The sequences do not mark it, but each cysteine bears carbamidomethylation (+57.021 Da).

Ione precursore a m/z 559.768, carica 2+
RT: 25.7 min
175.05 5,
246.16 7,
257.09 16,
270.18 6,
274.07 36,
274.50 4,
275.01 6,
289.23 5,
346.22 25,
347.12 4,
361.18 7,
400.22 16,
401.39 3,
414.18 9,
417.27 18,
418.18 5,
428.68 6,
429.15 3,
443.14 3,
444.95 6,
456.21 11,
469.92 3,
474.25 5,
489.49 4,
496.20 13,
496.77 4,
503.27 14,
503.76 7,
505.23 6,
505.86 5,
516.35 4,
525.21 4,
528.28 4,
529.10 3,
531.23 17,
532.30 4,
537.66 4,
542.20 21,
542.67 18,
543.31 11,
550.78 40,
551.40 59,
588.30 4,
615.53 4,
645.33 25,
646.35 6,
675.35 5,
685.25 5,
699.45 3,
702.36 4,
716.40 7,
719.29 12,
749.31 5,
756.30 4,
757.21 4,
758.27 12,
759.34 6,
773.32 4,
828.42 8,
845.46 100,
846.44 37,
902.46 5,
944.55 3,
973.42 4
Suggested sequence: LCSLNNAGNR
Chance of being right: 99%
Mods: only the fixed ones; Monoisotopic mass: 1117.5298 Da; Bonds covered: 9 of 9; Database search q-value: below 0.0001; Source protein: GH16 domain-containing protein (AB1Y20_003071, A0AB34JCJ9); Species: Prymnesium parvum; Neutral mass: 1117.521 Da; Order not fixed by the main ion series: none
What each peak is:
y(1): 175.05
a(2): 246.16
b(2)-NH3: 257.09
b(2): 274.07
y(2): 289.23
y(3): 346.22
b(3): 361.18
y(4)-NH3: 400.22
y(4)-NH3 13C: 401.39
y(8)-H2O^2+: 414.18
y(4): 417.27
y(4) 13C: 418.18
b(4)-H2O: 456.21
b(4): 474.25
y(9)^2+: 503.27
y(5): 531.23
y(5) 13C: 532.30
p-H2O^2+: 550.78
b(5): 588.30
y(6): 645.33
y(6) 13C: 646.35
b(6)-NH3: 685.25
b(6): 702.36
b(7)-NH3: 756.30
y(7): 758.27
y(7) 13C: 759.34
b(7): 773.32
y(8)-NH3: 828.42
y(8): 845.46
y(8) 13C: 846.44
b(9): 944.55

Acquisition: Species: Prymnesium parvum. Sample details: strain: 12B1; material: lyophilized cell pellet; extract: tryptic peptides (urea/SDS lysate). Digestion: trypsin. Instrument: Orbitrap Fusion (fragmentation by CID). MS2 resolution: low (0.5 m/z tolerance).